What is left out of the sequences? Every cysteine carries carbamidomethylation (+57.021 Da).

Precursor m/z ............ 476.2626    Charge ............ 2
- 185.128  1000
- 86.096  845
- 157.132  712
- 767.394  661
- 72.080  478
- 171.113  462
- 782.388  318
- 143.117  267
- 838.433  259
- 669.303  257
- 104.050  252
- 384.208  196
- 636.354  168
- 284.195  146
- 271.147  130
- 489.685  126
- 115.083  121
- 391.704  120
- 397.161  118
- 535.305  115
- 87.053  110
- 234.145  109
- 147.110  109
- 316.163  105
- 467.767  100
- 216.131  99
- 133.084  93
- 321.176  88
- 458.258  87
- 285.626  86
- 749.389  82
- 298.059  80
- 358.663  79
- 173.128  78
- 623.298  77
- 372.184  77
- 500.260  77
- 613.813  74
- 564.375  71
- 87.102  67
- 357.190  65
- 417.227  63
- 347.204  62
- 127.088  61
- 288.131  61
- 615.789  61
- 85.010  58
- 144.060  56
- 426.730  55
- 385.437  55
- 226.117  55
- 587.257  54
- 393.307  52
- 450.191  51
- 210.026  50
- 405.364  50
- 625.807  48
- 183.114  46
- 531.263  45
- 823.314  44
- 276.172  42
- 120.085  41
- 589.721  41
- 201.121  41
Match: IAMTTLSSK (confident)
Modified residues: none; Precursor mass error: -0.0 ppm; Backbone bonds with an ion: 7 of 8; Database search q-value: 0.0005; From protein: CCT-beta (L484_011662, W9S424); Protein positions: 217-225; Stretches of unproven order: T5-L6
Fragment ions: y_1 +K at 147.110; y_2 +S at 234.145; y_3 +S at 321.176; y_5 +TL at 535.305; y_6 +T at 636.354; y_7 +M at 767.394; y_8 +A at 838.433; b_2 +IA at 185.128; y_2-18 at 216.131; y_7-18 at 749.389; a_2 at 157.132; int(LS-28) at 173.128; int(LS-18) at 183.114; int(LS) at 201.121; imm L/I at 86.096

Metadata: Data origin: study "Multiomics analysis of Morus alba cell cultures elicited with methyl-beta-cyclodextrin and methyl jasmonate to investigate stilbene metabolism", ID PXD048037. The analysed material came from Morus alba. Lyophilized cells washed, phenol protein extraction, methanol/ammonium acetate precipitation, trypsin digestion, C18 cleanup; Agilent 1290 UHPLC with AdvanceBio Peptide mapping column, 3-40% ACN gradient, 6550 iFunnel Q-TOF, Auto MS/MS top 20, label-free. Sample conditions: material: suspension culture cells; extract: total protein, phenol extraction, tryptic digest; treatment: control (unelicited); time: 24 h. Cleaved with trypsin. The instrument was 6550 iFunnel Q-TOF LC/MS, and the fragmentation method was CID.